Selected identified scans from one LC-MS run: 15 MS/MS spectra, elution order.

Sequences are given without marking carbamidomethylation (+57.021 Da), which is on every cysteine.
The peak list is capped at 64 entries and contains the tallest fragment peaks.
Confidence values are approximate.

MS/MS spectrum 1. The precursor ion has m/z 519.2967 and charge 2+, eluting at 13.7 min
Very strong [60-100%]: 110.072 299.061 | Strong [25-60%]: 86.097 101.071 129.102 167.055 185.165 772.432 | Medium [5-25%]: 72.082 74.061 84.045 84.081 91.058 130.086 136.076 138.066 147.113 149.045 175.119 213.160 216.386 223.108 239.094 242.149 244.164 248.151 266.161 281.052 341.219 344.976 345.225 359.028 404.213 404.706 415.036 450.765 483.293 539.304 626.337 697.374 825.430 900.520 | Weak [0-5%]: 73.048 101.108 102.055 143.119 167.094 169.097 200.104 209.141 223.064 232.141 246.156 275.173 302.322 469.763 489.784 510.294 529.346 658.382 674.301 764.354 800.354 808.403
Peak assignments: {"72.082": "imm V", "84.045": "imm Q-NH3", "86.097": "imm L/I", "101.071": "imm Q", "110.072": "imm H", "175.119": "y1", "185.165": "a2", "213.160": "b2", "246.156": "y2", "341.219": "b3", "345.225": "y3", "404.213": "y8-H2O^2+", "404.706": "y8-NH3^2+", "469.763": "y9^2+", "510.294": "prec-H2O^2+", "539.304": "y5", "626.337": "y6", "697.374": "y7", "808.403": "y8-NH3", "825.430": "y8"}
Match: VLQASGHVAR [0.99]
Formula: C44H76N16O13
Theoretical neutral mass: 1036.5778 Da
Stretches of unproven order: G6-H7

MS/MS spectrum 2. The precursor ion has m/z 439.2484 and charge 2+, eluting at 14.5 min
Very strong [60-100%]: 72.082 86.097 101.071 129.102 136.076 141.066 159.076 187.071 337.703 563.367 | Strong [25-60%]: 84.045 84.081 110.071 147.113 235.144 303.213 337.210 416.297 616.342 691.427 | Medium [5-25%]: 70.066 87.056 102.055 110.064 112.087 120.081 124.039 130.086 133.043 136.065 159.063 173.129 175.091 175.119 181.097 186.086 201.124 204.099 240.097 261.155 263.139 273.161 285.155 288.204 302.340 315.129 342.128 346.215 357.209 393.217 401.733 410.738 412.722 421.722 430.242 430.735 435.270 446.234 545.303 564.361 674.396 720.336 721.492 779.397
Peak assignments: {"84.045": "imm E-H2O", "84.081": "imm K-NH3", "86.097": "imm L/I", "101.071": "imm Q", "102.055": "imm E", "112.087": "imm R-NH3", "120.081": "imm F", "129.102": "y1-H2O", "130.086": "y1-NH3", "147.113": "y1", "159.076": "a2", "187.071": "b2", "303.213": "y2", "315.129": "b3", "337.703": "y5-NH3^2+", "346.215": "y5^2+", "401.733": "y6-H2O^2+", "410.738": "y6^2+", "416.297": "y3", "430.242": "prec-H2O^2+", "430.735": "prec-NH3^2+", "563.367": "y4", "674.396": "y5-NH3", "691.427": "y5"}
Match: GEQFIRK [0.99]
Formula: C39H64N12O11
Theoretical neutral mass: 876.4818 Da
Stretches of unproven order: none

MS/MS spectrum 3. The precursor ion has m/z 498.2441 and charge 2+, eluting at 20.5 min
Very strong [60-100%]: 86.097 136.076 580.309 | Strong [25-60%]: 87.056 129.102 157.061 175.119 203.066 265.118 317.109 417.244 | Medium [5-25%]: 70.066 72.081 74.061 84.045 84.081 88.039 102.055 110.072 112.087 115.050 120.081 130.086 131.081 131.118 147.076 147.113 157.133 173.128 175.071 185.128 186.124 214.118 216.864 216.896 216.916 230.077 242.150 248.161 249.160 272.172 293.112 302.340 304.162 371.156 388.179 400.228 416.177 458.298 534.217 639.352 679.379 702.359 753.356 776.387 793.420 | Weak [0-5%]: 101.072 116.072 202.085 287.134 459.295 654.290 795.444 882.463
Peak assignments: {"72.081": "imm V", "84.045": "imm E-H2O", "86.097": "imm L/I", "87.056": "imm N", "88.039": "imm D", "102.055": "imm E", "112.087": "imm R-NH3", "136.076": "imm Y", "175.071": "a2", "175.119": "y1", "186.124": "internal NV-CO", "203.066": "b2", "214.118": "internal NV", "230.077": "internal DN", "287.134": "y2-NH3", "304.162": "y2", "317.109": "b3", "416.177": "b4", "417.244": "y3", "580.309": "y4", "679.379": "y5", "776.387": "y6-NH3", "793.420": "y6"}
Match: SDNVYLER [0.99]
Formula: C42H66N12O16
Theoretical neutral mass: 994.4720 Da
Stretches of unproven order: S1-D2

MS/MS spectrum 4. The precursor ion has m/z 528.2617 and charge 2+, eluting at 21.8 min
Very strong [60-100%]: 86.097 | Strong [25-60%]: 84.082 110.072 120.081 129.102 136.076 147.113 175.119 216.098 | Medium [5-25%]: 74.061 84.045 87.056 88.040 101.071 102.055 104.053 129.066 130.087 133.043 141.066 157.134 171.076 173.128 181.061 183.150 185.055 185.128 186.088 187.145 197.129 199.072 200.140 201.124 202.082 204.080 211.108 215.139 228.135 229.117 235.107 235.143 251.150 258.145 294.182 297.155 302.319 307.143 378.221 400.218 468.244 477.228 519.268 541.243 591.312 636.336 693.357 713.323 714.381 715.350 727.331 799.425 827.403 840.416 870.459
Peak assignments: {"74.061": "a1", "84.082": "imm K-NH3", "87.056": "imm N", "120.081": "imm F", "129.102": "y1-H2O", "130.087": "y1-NH3", "136.076": "imm Y", "147.113": "y1", "199.072": "b2-NH3", "216.098": "b2", "468.244": "y4", "636.336": "y6", "693.357": "y7"}
Match: TNFGPAGTYK [0.99]
Formula: C48H70N12O15
Theoretical neutral mass: 1054.5084 Da
Stretches of unproven order: T1-N2, P5-A6, G7-Y9

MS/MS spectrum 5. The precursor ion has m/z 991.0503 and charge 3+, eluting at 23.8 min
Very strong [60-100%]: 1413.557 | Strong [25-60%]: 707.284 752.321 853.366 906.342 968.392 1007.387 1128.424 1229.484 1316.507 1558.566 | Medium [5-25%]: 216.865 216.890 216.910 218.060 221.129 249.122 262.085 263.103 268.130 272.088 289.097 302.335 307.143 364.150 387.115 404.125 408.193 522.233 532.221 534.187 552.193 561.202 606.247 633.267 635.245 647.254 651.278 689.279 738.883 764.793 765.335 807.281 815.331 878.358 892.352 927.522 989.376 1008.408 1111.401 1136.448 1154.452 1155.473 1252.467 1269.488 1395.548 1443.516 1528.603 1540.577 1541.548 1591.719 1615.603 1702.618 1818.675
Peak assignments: {"218.060": "b2", "221.129": "internal TF-CO", "249.122": "internal TF", "262.085": "internal TC", "263.103": "internal FD", "289.097": "b3", "307.143": "y2", "364.150": "internal TFD", "404.125": "b4", "408.193": "y3", "522.233": "y4", "532.221": "b5", "606.247": "y10-H2O^2+", "633.267": "y5-H2O", "635.245": "b11^2+", "647.254": "b6", "651.278": "y5", "707.284": "y12^2+", "752.321": "y6", "764.793": "y13^2+", "807.281": "b7", "853.366": "y7", "906.342": "b8", "968.392": "y8", "989.376": "b9-H2O", "1007.387": "b9", "1111.401": "y9-NH3", "1128.424": "y9", "1136.448": "b10-H2O", "1154.452": "b10", "1229.484": "y10", "1252.467": "b11-NH3", "1269.488": "b11", "1316.507": "y11", "1395.548": "y12-H2O", "1413.557": "y12", "1528.603": "y13", "1540.577": "b14-H2O", "1541.548": "b14-NH3", "1558.566": "b14", "1615.603": "y14"}
Match: CGADKDCVTFDSSDPSTCDTTENTCK [0.99]
Formula: C114H179N33O52S4
Theoretical neutral mass: 2970.1260 Da
Stretches of unproven order: C1-G2, C25-K26

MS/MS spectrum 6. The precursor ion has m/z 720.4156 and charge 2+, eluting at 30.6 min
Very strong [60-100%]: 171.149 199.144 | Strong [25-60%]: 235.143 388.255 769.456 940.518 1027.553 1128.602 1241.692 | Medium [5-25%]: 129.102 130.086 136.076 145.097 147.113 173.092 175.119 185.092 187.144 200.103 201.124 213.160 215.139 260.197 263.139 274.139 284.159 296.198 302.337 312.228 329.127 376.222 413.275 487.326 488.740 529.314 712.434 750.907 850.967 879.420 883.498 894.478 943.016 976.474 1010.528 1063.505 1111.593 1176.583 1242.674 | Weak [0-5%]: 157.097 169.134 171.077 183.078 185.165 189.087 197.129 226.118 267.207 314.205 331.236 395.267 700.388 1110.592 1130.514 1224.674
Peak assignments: {"129.102": "y1-H2O", "130.086": "y1-NH3", "147.113": "y1", "157.097": "internal VG", "171.077": "internal TS-H2O", "171.149": "a2", "185.165": "internal VL-CO", "187.144": "internal LT-CO", "189.087": "internal TS", "197.129": "internal LT-H2O", "199.144": "b2", "213.160": "internal VL", "215.139": "internal LT", "226.118": "internal PQ", "260.197": "y2", "312.228": "b3", "314.205": "y3-NH3", "331.236": "y3", "388.255": "y4", "395.267": "b4-H2O", "413.275": "b4", "487.326": "y5", "712.434": "y7", "769.456": "y8", "883.498": "y9", "940.518": "y10", "1010.528": "y11-NH3", "1027.553": "y11", "1110.592": "y12-H2O", "1111.593": "y12-H2O isotope", "1128.602": "y12", "1241.692": "y13"}
Match: VVLTSGNGPQVGAIK [0.99]
Formula: C63H110N18O20
Theoretical neutral mass: 1438.8144 Da
Stretches of unproven order: P9-Q10

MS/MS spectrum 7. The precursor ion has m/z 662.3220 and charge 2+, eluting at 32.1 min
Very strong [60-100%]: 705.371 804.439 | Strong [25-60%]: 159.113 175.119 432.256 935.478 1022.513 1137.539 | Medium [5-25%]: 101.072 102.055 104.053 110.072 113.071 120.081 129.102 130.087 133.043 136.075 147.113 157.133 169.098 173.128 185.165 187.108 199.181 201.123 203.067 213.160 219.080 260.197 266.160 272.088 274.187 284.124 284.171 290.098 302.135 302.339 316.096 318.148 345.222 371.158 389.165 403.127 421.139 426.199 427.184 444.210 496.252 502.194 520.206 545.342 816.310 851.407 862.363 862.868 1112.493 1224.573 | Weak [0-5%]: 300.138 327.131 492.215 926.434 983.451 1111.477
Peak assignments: {"104.053": "imm M", "133.043": "imm C(cam)", "159.113": "a2", "169.098": "b2-H2O", "173.128": "internal IS-CO", "175.119": "y1", "187.108": "b2", "201.123": "internal IS", "203.067": "internal SD", "219.080": "internal SM", "272.088": "internal SDS-H2O", "274.187": "y2", "284.124": "b3-H2O", "290.098": "internal SDS", "300.138": "internal SMV-H2O", "302.135": "b3", "318.148": "internal SMV", "345.222": "y3", "371.158": "b4-H2O", "389.165": "b4", "421.139": "internal SDSM", "432.256": "y4", "492.215": "a5", "502.194": "b5-H2O", "520.206": "b5", "545.342": "y5", "705.371": "y6", "804.439": "y7", "935.478": "y8", "1022.513": "y9", "1137.539": "y10", "1224.573": "y11"}
Match: VSDSMVCISAVR [0.99]
Formula: C53H94N16O19S2
Theoretical neutral mass: 1322.6323 Da
Stretches of unproven order: none

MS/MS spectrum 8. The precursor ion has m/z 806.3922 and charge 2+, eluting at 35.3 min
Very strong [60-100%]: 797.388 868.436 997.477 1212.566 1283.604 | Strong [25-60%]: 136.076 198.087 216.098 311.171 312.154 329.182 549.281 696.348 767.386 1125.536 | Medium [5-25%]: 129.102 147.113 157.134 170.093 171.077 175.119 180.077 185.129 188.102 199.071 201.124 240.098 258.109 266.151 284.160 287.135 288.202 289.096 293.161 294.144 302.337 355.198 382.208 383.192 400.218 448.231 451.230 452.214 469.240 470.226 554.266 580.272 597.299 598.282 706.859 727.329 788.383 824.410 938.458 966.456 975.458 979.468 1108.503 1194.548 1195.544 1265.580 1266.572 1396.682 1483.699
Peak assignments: {"157.134": "internal IA-CO", "175.119": "y1", "185.129": "internal IA", "188.102": "a2", "198.087": "b2-H2O", "199.071": "b2-NH3", "201.124": "internal SI", "216.098": "b2", "240.098": "internal QE-H2O", "258.109": "internal QE", "287.135": "internal ASQ", "288.202": "y2", "311.171": "b3-H2O", "312.154": "b3-NH3", "329.182": "b3", "382.208": "b4-H2O", "383.192": "b4-NH3", "400.218": "b4", "448.231": "y3", "469.240": "b5-H2O", "470.226": "b5-NH3", "549.281": "y4", "554.266": "y9-H2O^2+", "597.299": "b6-H2O", "598.282": "b6-NH3", "696.348": "y5", "727.329": "b7-NH3", "767.386": "y6", "797.388": "prec-H2O^2+", "868.436": "y7", "979.468": "y8-H2O", "997.477": "y8", "1108.503": "y9-NH3", "1125.536": "y9", "1194.548": "y10-H2O", "1195.544": "y10-NH3", "1212.566": "y10", "1265.580": "y11-H2O", "1266.572": "y11-NH3", "1283.604": "y11", "1396.682": "y12"}
Match: QSIASQETAFTCLR [0.99]
Formula: C67H110N20O24S
Theoretical neutral mass: 1610.7723 Da
Stretches of unproven order: Q1-S2

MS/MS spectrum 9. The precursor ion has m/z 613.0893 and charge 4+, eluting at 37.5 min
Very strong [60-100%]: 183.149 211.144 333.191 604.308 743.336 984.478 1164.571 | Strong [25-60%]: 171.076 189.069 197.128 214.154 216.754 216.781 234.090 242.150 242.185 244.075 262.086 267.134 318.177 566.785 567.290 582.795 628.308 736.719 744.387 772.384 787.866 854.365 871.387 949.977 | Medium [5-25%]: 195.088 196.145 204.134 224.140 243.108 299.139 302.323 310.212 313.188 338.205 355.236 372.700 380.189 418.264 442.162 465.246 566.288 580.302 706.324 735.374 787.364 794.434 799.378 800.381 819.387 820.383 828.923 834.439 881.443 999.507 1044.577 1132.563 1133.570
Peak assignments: {"242.185": "b2", "372.700": "y7^2+", "418.264": "y4", "582.795": "y10^2+", "736.719": "y19^3+", "744.387": "y7", "772.384": "y13^2+", "828.923": "y14^2+", "881.443": "y8", "949.977": "y16^2+", "999.507": "y17^2+", "1164.571": "y10"}
Match: IKPLVNQIEIHPWHPNDATVK [0.90]
Formula: C113H177N31O30
Theoretical neutral mass: 2448.3278 Da
Stretches of unproven order: I1-K2, P3-L4, N6-Q7, E9-H11, P12-W13, P15-D17, A18-K21
Probable co-eluting peptide: QLLQDYFNGK, charge 2, m/z 613.31; its peaks: y2 204.134, b2 242.150, y3 318.177, y4 465.246, y5 628.308, y6 743.336, y7 871.387, y8 984.478

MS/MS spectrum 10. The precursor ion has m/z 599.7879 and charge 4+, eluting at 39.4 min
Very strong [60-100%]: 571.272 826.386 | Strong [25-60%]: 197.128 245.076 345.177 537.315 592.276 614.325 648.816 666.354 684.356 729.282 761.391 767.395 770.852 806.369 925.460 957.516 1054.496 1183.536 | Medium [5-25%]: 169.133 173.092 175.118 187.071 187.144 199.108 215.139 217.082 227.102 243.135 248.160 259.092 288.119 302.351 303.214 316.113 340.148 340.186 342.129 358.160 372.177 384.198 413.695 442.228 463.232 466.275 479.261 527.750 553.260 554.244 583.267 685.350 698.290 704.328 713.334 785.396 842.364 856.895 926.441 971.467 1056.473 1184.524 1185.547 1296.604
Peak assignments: {"173.092": "b3^2+", "187.071": "internal AD", "187.144": "internal LT-CO", "197.128": "internal LT-H2O", "199.108": "internal PE-CO", "215.139": "internal LT", "217.082": "internal TD", "227.102": "internal PE", "243.135": "internal EL", "245.076": "internal DE", "259.092": "internal EE", "288.119": "internal TAD", "303.214": "y2", "316.113": "internal ADE", "340.148": "internal DEL-H2O", "340.186": "internal PEL", "342.129": "internal DPE", "345.177": "b3", "358.160": "internal DEL", "372.177": "internal ELE", "384.198": "b7-H2O^2+", "413.695": "y6^2+", "442.228": "b4", "463.232": "y7^2+", "466.275": "y3", "527.750": "y8^2+", "537.315": "y4", "553.260": "b5-H2O", "554.244": "b5-NH3", "571.272": "b5", "583.267": "y9-H2O^2+", "592.276": "y9^2+", "648.816": "y10^2+", "666.354": "y5", "684.356": "b6", "704.328": "y11-H2O^2+", "713.334": "y11^2+", "767.395": "b7-H2O", "770.852": "y12^2+", "785.396": "b7", "806.369": "y13^2+", "826.386": "y6", "856.895": "y14^2+", "925.460": "y7", "971.467": "b9", "1054.496": "y8", "1183.536": "y9"}
Match: KTDPELTADELEEVCEAYRK [0.99]
Formula: C101H162N26O39S
Theoretical neutral mass: 2395.1213 Da
Stretches of unproven order: K1-D3, R19-K20
Probable co-eluting peptide: AHMTACGLPVFPQVDR, charge 3, m/z 600.30; its peaks: y1 175.118, y5 614.325, b7 729.282, y6 761.391, b8 842.364, y8 957.516, b11 1185.547

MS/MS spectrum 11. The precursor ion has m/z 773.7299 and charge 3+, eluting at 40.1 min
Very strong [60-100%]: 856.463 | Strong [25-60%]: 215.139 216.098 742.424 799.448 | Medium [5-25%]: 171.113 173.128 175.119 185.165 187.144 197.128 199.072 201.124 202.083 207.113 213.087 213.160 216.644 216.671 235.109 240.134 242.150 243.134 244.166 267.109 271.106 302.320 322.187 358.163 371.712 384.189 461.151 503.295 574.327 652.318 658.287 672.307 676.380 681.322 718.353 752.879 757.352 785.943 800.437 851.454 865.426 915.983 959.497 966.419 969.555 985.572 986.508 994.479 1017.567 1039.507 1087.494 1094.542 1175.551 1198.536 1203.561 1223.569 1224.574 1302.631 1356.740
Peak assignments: {"171.113": "b2", "175.119": "y1", "242.150": "b3", "785.943": "y14^2+", "851.454": "y15^2+", "915.983": "y16^2+", "959.497": "y17^2+", "985.572": "y9", "1039.507": "y18^2+", "1094.542": "y20-H2O^2+", "1356.740": "y12"}
Match: LGACSEMTIEEIGDKQVIVAR [0.90]
Formula: C97H167N27O34S2
Theoretical neutral mass: 2318.1610 Da
Stretches of unproven order: L1-G2, T8-I9, E10-I12, G13-A20

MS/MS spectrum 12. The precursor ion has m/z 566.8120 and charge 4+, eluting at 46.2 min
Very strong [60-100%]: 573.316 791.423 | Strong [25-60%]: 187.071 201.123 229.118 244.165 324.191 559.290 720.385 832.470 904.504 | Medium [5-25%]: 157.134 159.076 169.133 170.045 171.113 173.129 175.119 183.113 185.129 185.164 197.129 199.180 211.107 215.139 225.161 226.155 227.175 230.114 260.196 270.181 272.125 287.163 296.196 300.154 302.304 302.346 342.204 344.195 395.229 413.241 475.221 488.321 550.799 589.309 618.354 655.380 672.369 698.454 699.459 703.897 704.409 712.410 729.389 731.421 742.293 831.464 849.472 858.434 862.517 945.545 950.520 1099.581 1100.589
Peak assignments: {"260.196": "y2", "559.290": "b5", "655.380": "y11^2+", "672.369": "b6", "703.897": "y12^2+", "712.410": "y6", "729.389": "b7", "849.472": "y7", "858.434": "b8", "950.520": "y8"}
Match: KMIDAIGEPVFLTHFPAHLK [0.90]
Formula: C107H166N26O26S
Theoretical neutral mass: 2263.2187 Da
Stretches of unproven order: K1-A5, V10-L12, F15-H18, L19-K20

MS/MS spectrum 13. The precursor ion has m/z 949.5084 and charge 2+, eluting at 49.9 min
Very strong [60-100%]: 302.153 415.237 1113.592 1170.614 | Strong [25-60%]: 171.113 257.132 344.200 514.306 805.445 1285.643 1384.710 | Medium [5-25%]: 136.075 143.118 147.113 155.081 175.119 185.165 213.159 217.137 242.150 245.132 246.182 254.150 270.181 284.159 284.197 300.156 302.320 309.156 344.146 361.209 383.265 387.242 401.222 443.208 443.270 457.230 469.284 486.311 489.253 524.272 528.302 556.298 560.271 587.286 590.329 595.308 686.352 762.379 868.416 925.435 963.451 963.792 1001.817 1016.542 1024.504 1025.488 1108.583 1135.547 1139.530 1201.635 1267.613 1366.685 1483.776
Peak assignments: {"136.075": "imm Y", "143.118": "a2", "147.113": "y1", "155.081": "internal GP", "171.113": "b2", "185.165": "internal LV-CO", "213.159": "internal LV", "217.137": "internal ML-CO", "245.132": "internal ML", "246.182": "y2", "302.153": "b3", "309.156": "internal PPN", "344.200": "internal VML", "361.209": "y3", "387.242": "a4", "415.237": "b4", "443.270": "internal VMLV", "486.311": "a5", "514.306": "b5", "524.272": "y4", "560.271": "internal PLAYD", "590.329": "internal PPNPLA", "595.308": "y5", "805.445": "y7", "1016.542": "y9", "1113.592": "y10", "1170.614": "y11", "1285.643": "y12", "1384.710": "y13", "1483.776": "y14"}
Match: AVMLVVDGPPNPLAYDVK [0.99]
Formula: C87H140N20O25S
Theoretical neutral mass: 1897.0019 Da
Stretches of unproven order: A1-V2, P10-N11, P12-L13

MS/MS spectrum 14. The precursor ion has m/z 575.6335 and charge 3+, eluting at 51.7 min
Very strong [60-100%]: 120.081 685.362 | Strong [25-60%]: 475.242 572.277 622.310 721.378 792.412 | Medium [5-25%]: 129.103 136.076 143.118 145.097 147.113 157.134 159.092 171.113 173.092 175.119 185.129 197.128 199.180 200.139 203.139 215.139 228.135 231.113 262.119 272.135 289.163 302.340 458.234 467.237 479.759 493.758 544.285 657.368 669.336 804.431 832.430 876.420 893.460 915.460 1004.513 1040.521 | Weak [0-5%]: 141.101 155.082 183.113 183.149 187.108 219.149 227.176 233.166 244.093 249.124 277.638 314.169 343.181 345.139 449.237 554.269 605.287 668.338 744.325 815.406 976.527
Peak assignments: {"120.081": "imm F", "143.118": "internal AV-CO", "145.097": "internal AT-CO", "155.082": "internal AT-H2O", "157.134": "internal AL-CO", "159.092": "imm W", "171.113": "internal AV", "173.092": "internal AT", "175.119": "y1", "185.129": "internal AL", "231.113": "internal FT-H2O", "244.093": "internal DGA", "249.124": "internal FT", "272.135": "b2", "277.638": "b6-H2O^2+", "289.163": "y2", "343.181": "b7^2+", "345.139": "internal DGAT", "458.234": "b9-H2O^2+", "467.237": "b9^2+", "475.242": "y3", "493.758": "b10-H2O^2+", "544.285": "a6", "554.269": "b6-H2O", "572.277": "b6", "605.287": "y4-NH3", "622.310": "y4", "657.368": "a7", "668.338": "b7-NH3", "685.362": "b7", "721.378": "y5", "792.412": "y6", "804.431": "a8", "815.406": "b8-NH3", "832.430": "b8", "893.460": "y7", "915.460": "b9-H2O", "1004.513": "b10", "1040.521": "y8"}
Match: RDGATALFTAVFWNR [0.99]
Formula: C79H117N23O21
Theoretical neutral mass: 1723.8794 Da
Stretches of unproven order: R1-D2, G3-A6

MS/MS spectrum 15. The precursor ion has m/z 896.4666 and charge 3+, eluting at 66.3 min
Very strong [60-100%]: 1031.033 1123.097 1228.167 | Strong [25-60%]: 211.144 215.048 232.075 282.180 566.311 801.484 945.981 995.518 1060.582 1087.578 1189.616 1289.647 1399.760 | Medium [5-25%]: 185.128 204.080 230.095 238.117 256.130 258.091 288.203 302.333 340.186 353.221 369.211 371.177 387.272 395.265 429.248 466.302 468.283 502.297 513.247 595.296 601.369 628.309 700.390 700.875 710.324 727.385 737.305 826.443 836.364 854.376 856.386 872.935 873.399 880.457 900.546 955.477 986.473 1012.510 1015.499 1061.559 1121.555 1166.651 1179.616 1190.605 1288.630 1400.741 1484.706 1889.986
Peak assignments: {"238.117": "b3-H2O", "256.130": "b3", "288.203": "y2", "340.186": "internal EPI", "369.211": "b4", "387.272": "y3", "468.283": "b5", "502.297": "y4", "601.369": "y5", "628.309": "b6", "700.390": "y12^2+", "727.385": "b7", "801.484": "y7", "826.443": "b8", "900.546": "y8", "955.477": "b9", "1012.510": "b10", "1060.582": "y9", "1189.616": "y10", "1288.630": "b12", "1399.760": "y12"}
Match: PSALVCVVEGFEPIECVTVVDVLR [0.99]
Formula: C119H195N29O37S2
Theoretical neutral mass: 2686.3710 Da
Stretches of unproven order: P1-A3, F11-E12, P13-I14, T18-V19, L23-R24

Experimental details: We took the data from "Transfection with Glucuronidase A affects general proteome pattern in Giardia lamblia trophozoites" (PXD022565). Sample species: Giardia duodenalis assemblage B. Experimental condition: strain: WBC6; material: trophozoites; genotype: wild type (untransfected); medium: modified TYI-S-33. The protein sample was treated with trypsin for digestion. Instrument: Q Exactive HF, HCD.